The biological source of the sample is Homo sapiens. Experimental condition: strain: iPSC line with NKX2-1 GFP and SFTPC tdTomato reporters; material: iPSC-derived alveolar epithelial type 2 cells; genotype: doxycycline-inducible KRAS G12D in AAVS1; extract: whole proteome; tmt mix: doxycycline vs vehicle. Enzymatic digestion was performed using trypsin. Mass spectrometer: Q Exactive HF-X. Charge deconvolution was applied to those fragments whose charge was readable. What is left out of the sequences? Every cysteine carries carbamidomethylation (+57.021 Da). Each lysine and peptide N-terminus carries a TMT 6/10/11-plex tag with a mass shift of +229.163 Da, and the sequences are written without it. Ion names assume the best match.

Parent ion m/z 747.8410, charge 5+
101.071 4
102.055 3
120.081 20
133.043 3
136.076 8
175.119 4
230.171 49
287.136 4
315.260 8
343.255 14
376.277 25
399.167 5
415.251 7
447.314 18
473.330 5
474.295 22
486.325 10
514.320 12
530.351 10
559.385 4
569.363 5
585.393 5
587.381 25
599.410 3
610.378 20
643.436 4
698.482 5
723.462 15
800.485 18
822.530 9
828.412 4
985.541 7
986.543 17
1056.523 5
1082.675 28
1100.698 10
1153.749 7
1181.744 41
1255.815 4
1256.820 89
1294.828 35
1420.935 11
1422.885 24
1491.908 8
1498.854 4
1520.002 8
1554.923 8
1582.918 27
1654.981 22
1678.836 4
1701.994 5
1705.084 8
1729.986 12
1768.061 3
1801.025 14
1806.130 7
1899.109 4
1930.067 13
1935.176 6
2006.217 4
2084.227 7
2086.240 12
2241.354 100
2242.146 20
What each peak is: y1 376.277 | y2 447.314 | y3 610.378 | y4 723.462 | y5 822.530 | y8 1420.935 | y9 1520.002 | y11 1705.084 | y12 1806.130 | y13 1935.176 | y14 2006.217 | b2 415.251 | b3 514.320 | b6 1082.675 | b7 1181.744 | b8 1294.828 | b9 1422.885 | b10 1582.918 | b11 1729.986 | b12 1801.025 | b13 1930.067 | a3 486.325 | a7 1153.749 | a10 1554.923 | a11 1701.994 | internal TGQ 287.136 | internal PNK 569.363 | internal VQK 585.393 | internal QKI 599.410 | internal KVIQ 698.482 | Imm-Q 101.071 | Imm-E 102.055 | Imm-F 120.081 | Imm-C(cam) 133.043 | Imm-Y 136.076 | whole tag 230.171
Putative peptide: ANVPNKVIQCFAETGQVQKIVLYAK (99%)
Mods: only the fixed ones | Explained intensity: 53% | Protein match: Clathrin heavy chain 1 (CLTC, Q00610) | Species: Homo sapiens | Measured neutral mass: 3734.169 Da